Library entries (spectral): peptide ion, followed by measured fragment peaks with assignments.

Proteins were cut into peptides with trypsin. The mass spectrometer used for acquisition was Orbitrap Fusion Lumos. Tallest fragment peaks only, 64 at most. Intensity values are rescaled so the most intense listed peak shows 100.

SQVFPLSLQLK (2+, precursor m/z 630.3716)
	(101.071, 2) "immonium Q"
	(105.059, 1)
	(105.066, 13)
	(120.081, 6) "immonium F"
	(129.102, 1) "y1-H2O+"
	(147.112, 3) "y1+"
	(164.034, 2)
	(181.060, 11)
	(183.111, 1) "int(LS-H2O)"
	(183.148, 3) "int(PL-CO)"
	(188.103, 2) "a2+"
	(198.087, 2) "b2-H2O+"
	(199.071, 6) "b2-NH3+"
	(201.123, 1) "int(LS)"
	(211.143, 3) "int(PL)"
	(216.097, 100) "b2+"
	(219.149, 3) "int(VF-CO)"
	(222.127, 1)
	(234.007, 1)
	(242.150, 2) "int(LQ)"
	(245.127, 1) "int(FP)"
	(247.143, 2) "int(VF)"
	(256.164, 2)
	(260.197, 2) "y2+"
	(267.151, 2)
	(270.145, 2)
	(280.164, 1) "int(PLS-H2O)"
	(298.139, 3) "b3-NH3+"
	(298.175, 4) "int(PLS)"
	(303.670, 1)
	(315.166, 38) "b3+"
	(329.181, 3) "int(SLQ)"
	(355.234, 1) "int(LQL)"
	(369.196, 2)
	(370.245, 3) "y3-H2O+"
	(371.227, 4) "y3-NH3+"
	(388.254, 5) "y3+"
	(393.249, 2)
	(411.256, 2) "int(PLSL)"
	(424.250, 1)
	(428.286, 1)
	(434.238, 2) "a4+"
	(442.269, 2)
	(462.233, 1) "b4+"
	(484.306, 1)
	(501.336, 5) "y4+"
	(511.327, 2)
	(539.317, 13) "int(PLSLQ)"
	(588.370, 13) "y5+"
	(652.402, 6) "int(PLSLQL)"
	(653.394, 1)
	(686.385, 3)
	(701.457, 3) "y6+"
	(780.494, 2) "y7-H2O+"
	(781.482, 2) "y7-NH3+"
	(785.453, 2)
	(798.506, 85) "y7+"
	(927.555, 1)
	(945.575, 41) "y8+"
	(965.558, 1)
	(1044.643, 24) "y9+"
	(1145.191, 1)
	(1147.516, 1)
Probability: 0.99

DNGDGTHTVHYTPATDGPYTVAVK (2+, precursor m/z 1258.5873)
	(110.071, 12) "immonium H"
	(129.102, 15) "y1-H2O+"
	(130.086, 12) "y1-NH3+"
	(147.113, 22) "y1+"
	(246.180, 20) "y2+"
	(270.110, 10) "int(DGP)"
	(272.160, 10) "int(TVA)"
	(317.217, 48) "y3+"
	(318.144, 11) "int(GPY)"
	(344.160, 23)
	(385.171, 12) "int(PATD)"
	(401.182, 19)
	(416.286, 23) "y4+"
	(442.193, 12) "int(PATDG)"
	(517.335, 18) "y5+"
	(669.262, 9) "a7+"
	(674.317, 14)
	(679.244, 13) "b7-H2O+"
	(697.258, 37) "b7+"
	(753.284, 10)
	(770.319, 14)
	(780.287, 49) "b8-H2O+"
	(785.347, 41)
	(798.299, 37) "b8+"
	(803.363, 12)
	(834.470, 100) "y8+"
	(841.873, 13)
	(842.359, 12)
	(879.362, 58) "b9-H2O+"
	(897.366, 55) "b9+"
	(918.878, 14) "b18++"
	(919.402, 13)
	(977.932, 12)
	(986.425, 13)
	(1006.433, 14) "a10+"
	(1017.415, 14) "b10-NH3+"
	(1024.432, 11)
	(1034.426, 60) "b10+"
	(1041.950, 23) "b20-H2O++"
	(1051.460, 17)
	(1058.546, 11)
	(1091.467, 20) "b21-H2O++"
	(1091.987, 17) "b21-NH3++"
	(1101.001, 14)
	(1136.478, 15)
	(1169.507, 14)
	(1181.520, 10)
	(1197.496, 50) "b11+"
	(1201.587, 12) "y12-NH3+"
	(1218.624, 61) "y12+"
	(1250.074, 20) "precursor-NH3++"
	(1280.517, 29) "b12-H2O+"
	(1282.503, 11)
	(1298.547, 68) "b12+"
	(1319.665, 14) "y13+"
	(1483.729, 12)
	(1619.790, 16) "y15+"
	(1620.819, 12)
	(1721.702, 47) "b17-H2O+"
	(1739.724, 47) "b17+"
	(1999.830, 32) "b19+"
	(2065.861, 40)
	(2082.848, 51) "b20-H2O+"
	(2516.155, 95) "precursor+"
Probability: 0.99

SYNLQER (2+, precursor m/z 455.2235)
	(101.071, 2) "immonium Q"
	(120.080, 1)
	(136.075, 18) "immonium Y"
	(139.086, 2)
	(140.071, 1)
	(158.092, 2) "y1-NH3+"
	(160.075, 2)
	(175.119, 12) "y1+"
	(178.086, 9)
	(200.139, 4) "int(NL-CO)"
	(203.102, 4)
	(223.107, 100) "a2+"
	(228.134, 2) "int(NL)"
	(242.150, 1) "int(LQ)"
	(251.102, 8) "b2+"
	(269.124, 1)
	(278.113, 2) "int(YN)"
	(287.133, 2) "y2-NH3+"
	(304.161, 7) "y2+"
	(321.681, 2)
	(346.175, 1)
	(356.191, 2) "int(NLQ)"
	(365.144, 3) "b3+"
	(397.182, 3)
	(398.165, 2)
	(398.718, 2)
	(414.209, 2) "y3-H2O+"
	(415.192, 4) "y3-NH3+"
	(432.220, 18) "y3+"
	(434.242, 1)
	(528.279, 1) "y4-NH3+"
	(545.303, 26) "y4+"
	(555.287, 3)
	(580.306, 1)
	(581.309, 2)
	(625.292, 2)
	(642.320, 23) "y5-NH3+"
	(659.345, 88) "y5+"
	(670.313, 5)
	(677.358, 1)
	(678.362, 7)
	(699.377, 7)
	(805.383, 3) "y6-NH3+"
	(822.408, 4) "y6+"
	(833.377, 4)
Probability: 0.99

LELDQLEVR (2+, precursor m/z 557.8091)
	(101.070, 1) "immonium Q"
	(102.055, 4) "immonium E"
	(158.092, 1) "y1-NH3+"
	(175.119, 9) "y1+"
	(183.112, 1)
	(197.128, 5)
	(201.123, 2) "int(LD-CO)"
	(215.139, 53) "a2+"
	(225.123, 2) "b2-H2O+"
	(229.119, 3) "int(LD)"
	(243.133, 45) "b2+"
	(244.093, 3) "int(DQ)"
	(257.161, 1) "y2-NH3+"
	(274.187, 16) "y2+"
	(294.126, 1)
	(340.147, 2)
	(356.216, 2) "b3+"
	(357.174, 7) "int(LDQ)"
	(359.156, 1)
	(368.195, 1)
	(371.690, 1) "y6-NH3++"
	(403.229, 10) "y3+"
	(468.208, 1)
	(470.260, 1) "int(LDQL)"
	(471.244, 2) "b4+"
	(486.218, 3) "int(ELDQ)"
	(516.313, 15) "y4+"
	(599.303, 1) "b5+"
	(626.359, 2)
	(626.364, 3) "y5-H2O+"
	(627.346, 7) "y5-NH3+"
	(644.371, 36) "y5+"
	(656.372, 2)
	(742.370, 2) "y6-NH3+"
	(759.398, 56) "y6+"
	(854.474, 1) "y7-H2O+"
	(855.457, 3) "y7-NH3+"
	(872.482, 100) "y7+"
	(983.516, 7) "y8-H2O+"
	(1001.524, 25) "y8+"
Probability: 0.99